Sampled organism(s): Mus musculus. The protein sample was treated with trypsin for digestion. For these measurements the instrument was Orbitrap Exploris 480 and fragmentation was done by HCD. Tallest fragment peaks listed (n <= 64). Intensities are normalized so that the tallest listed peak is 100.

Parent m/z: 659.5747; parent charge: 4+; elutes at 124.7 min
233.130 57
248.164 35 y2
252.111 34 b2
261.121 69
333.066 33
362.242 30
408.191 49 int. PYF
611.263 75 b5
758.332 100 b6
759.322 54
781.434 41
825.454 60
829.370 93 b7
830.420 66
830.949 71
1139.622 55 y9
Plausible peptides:
- HNIMDFAM(+15.99)PYFIQVMKEYLTK, more likely than not
- HNIMDFAMPYFIQVM(+15.99)KEYLTK, less likely